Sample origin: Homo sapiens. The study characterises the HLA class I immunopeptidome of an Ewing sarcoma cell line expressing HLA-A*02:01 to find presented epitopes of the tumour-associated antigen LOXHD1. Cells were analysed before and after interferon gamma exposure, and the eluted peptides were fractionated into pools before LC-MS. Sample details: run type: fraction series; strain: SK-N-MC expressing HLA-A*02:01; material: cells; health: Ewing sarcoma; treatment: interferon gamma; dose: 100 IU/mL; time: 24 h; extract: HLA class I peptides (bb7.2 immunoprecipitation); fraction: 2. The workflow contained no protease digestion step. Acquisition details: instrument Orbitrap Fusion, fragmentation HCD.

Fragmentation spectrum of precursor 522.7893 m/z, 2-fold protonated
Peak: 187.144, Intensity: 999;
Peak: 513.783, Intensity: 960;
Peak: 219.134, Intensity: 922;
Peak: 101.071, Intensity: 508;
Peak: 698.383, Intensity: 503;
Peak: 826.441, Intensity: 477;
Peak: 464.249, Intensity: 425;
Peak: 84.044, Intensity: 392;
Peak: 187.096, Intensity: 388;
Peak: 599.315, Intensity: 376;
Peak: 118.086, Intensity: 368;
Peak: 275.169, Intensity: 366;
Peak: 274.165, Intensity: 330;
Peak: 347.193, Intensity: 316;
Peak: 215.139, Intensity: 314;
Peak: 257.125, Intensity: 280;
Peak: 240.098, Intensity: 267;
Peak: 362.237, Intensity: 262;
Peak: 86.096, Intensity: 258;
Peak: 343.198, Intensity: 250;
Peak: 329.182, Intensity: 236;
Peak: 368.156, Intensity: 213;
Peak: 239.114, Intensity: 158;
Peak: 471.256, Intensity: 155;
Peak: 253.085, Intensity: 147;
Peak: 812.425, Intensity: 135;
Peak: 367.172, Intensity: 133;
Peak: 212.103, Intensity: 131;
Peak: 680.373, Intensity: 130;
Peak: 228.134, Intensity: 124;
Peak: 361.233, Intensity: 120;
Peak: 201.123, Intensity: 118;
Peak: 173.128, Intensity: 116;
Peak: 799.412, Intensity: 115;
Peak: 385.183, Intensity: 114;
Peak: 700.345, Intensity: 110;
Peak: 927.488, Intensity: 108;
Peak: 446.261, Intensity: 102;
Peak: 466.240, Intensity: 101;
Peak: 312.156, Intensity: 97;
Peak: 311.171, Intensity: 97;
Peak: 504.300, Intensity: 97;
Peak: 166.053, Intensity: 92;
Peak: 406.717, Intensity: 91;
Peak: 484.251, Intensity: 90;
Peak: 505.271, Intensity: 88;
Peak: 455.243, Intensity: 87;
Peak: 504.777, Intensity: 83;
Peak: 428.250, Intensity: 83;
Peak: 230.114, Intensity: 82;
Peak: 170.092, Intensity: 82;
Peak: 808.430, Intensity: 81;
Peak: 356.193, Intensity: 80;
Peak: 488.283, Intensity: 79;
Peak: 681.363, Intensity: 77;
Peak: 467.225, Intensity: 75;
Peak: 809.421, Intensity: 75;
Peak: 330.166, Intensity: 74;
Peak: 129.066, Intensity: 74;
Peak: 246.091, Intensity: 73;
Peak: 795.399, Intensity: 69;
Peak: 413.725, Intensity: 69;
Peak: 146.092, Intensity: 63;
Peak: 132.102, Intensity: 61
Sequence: TIQQQVQTV (confident)
PTMs: none
Formula: C44H77N13O16
Precursor error: +2.8 ppm
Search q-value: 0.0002
Source protein: Sterol regulatory element-binding protein 2 (SREBF2, Q12772)
Protein positions: 198-206
Taxon: Homo sapiens
Order taken from the database: T1-I2
Peak annotations: 187.144 (a2), 513.783 (precursor-H2O++), 219.134 (y2), 101.071 (immonium Q), 698.383 (b6), 826.441 (b7), 84.044 (immonium Q-NH3), 599.315 (b5), 118.086 (y1), 347.193 (y3), 215.139 (b2), 257.125 (internal-QQ), 86.096 (immonium L/I), 343.198 (b3), 329.182 (y3-H2O), 471.256 (b4), 812.425 (y7-H2O), 212.103 (internal-QT-H2O), 680.373 (b6-H2O), 228.134 (internal-QV), 201.123 (y2-H2O), 385.183 (internal-QQQ), 927.488 (b8), 446.261 (y4), 484.251 (internal-QQQV), 428.250 (y4-H2O), 230.114 (internal-QT), 808.430 (b7-H2O), 356.193 (internal-QQV), 681.363 (b6-NH3), 809.421 (b7-NH3), 330.166 (y3-NH3)